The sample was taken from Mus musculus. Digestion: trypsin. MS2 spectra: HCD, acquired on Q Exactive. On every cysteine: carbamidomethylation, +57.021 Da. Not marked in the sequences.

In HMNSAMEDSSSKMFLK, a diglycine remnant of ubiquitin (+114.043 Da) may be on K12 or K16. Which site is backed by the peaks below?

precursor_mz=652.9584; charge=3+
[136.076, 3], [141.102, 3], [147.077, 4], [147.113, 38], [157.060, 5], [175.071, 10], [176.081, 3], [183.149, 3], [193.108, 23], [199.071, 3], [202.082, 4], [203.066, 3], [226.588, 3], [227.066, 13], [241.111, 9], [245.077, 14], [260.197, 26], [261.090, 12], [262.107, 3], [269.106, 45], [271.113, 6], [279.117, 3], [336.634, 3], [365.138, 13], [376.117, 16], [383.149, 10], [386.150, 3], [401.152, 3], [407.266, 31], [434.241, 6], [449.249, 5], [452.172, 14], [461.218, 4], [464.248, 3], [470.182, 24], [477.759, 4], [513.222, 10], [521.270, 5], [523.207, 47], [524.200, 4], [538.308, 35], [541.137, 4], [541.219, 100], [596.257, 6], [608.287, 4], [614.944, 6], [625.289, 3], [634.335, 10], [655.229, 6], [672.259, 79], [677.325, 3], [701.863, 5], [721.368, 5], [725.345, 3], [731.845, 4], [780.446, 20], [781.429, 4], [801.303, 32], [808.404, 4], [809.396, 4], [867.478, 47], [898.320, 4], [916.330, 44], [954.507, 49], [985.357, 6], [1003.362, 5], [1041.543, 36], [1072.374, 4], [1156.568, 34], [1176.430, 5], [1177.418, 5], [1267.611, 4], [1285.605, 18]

Modified at K12: HMNSAMEDSSSK(gg)MFLK. The assignment to K12 agrees with y1 at 147.113, y3 at 407.266 and y4 at 538.308, while the assignment to K16 does not.

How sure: 99%
Assigned peaks: 147.113 y1, 260.197 y2, 407.266 y3, 538.308 y4, 780.446 y5, 867.478 y6, 434.241 y6^2, 954.507 y7, 477.759 y7^2, 1041.543 y8, 521.270 y8^2, 1156.568 y9, 1285.605 y10, 269.106 b2, 383.149 b3, 470.182 b4, 541.219 b5, 271.113 b5^2, 672.259 b6, 336.634 b6^2, 801.303 b7, 401.152 b7^2, 916.330 b8, 1003.362 b9, 1177.418 b11, 1267.611 y10-H2O, 365.138 b3-H2O, 452.172 b4-H2O, 226.588 b4-H2O^2, 523.207 b5-H2O, 262.107 b5-H2O^2, 655.229 b6-NH3, 898.320 b8-H2O, 985.357 b9-H2O, 1072.374 b10-H2O, 241.111 a2, 513.222 a5, 147.077 int(SS-CO), 157.060 int(SS-H2O), 175.071 int(SS), 202.082 int(NS), 203.066 int(DS), 227.066 int(ED-H2O), 245.077 int(ED), 261.090 int(ME), 279.117 int(MF), 376.117 int(MED), 461.218 int(SK(gg)M), 608.287 int(SK(gg)MF), 634.335 int(K(gg)MFL)